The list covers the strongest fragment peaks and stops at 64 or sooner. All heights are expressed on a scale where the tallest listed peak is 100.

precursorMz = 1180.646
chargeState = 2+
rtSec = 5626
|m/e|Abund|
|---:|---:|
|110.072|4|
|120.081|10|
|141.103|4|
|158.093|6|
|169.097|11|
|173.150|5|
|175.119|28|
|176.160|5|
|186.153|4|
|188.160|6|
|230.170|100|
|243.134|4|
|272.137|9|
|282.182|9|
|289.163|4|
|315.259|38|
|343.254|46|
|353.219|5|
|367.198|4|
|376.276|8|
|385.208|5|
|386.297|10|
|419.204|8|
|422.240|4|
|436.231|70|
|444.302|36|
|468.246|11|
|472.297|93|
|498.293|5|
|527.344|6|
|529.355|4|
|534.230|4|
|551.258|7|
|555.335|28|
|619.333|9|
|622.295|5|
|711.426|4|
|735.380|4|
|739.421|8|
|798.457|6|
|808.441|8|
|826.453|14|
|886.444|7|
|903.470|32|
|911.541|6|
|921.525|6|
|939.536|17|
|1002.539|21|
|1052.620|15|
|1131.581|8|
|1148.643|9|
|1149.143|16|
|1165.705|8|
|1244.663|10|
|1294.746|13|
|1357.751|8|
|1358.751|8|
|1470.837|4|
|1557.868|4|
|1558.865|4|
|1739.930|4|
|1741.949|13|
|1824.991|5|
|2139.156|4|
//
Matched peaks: y1 +R = 175.119 | y2 +N = 289.163 | y3 +F = 436.231 | y4 +D = 551.258 | y5 +A = 622.295 | y6 +L = 735.380 | y8 +PA = 903.470 | y9 +V = 1002.539 | y10 +E = 1131.581 | y11 +L = 1244.663 | y12 +L = 1357.751 | y13 +L = 1470.837 | y14 +S = 1557.868 | y16 +PS = 1741.949 | b1 +[TMT6plex]-L = 343.254 | b2 +E = 472.297 | b3 +M[Oxidation] = 619.333 | b10 = 1358.751 | y1-NH3 = 158.093 | y2-NH3 = 272.137 | y3-NH3 = 419.204 | y4-NH3 = 534.230 | y8-NH3 = 886.444 | y17-CH4SO = 1824.991 | b3-CH4SO = 555.335 | b5-CH4SO = 739.421 | b6-CH4SO = 826.453 | b7-CH4SO = 939.536 | b8-CH4SO = 1052.620 | b9-CH4SO = 1165.705 | b10-CH4SO = 1294.746 | a1 = 315.259 | a2 = 444.302 | parent-CH4SO 2+ = 1148.643 | int(PA-CO) = 141.103 | int(PA) = 169.097 | int(LE) = 243.134 | int(PAL) = 282.182 | int(PALA) = 353.219 | int(PSSL) = 385.208 | int(PALAD) = 468.246 | int(PSSLL) = 498.293 | immonium F = 120.081 | whole tag = 230.170 | parent-CH4SO 2+ M+1 = 1149.143 | y14 M+1 = 1558.865
Possible sequences:
1. [TMT6plex]-LEM[Oxidation]PSSLLLEVPALADFNR: 0.99
PTMs: a TMT 6/10/11-plex tag on the N-terminus and oxidation on M3; Chemical formula: C103[13C]4H175N24[15N]O32S; Monoisotopic mass: 2359.2660 Da; Explained intensity: 89%; Cleavages seen: 16 of 18; Species: Mus musculus; Order not shown by the fragments: P4-S5, P12-A13

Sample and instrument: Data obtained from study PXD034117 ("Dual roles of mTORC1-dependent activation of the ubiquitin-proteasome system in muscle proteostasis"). In terms of species, the sample is from Mus musculus. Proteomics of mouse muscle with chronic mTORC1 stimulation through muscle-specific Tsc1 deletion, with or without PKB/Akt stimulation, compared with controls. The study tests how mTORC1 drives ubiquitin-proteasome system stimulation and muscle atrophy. Sample conditions: material: skeletal muscle. The protease here was trypsin. What were the spectra measured on? Q Exactive HF.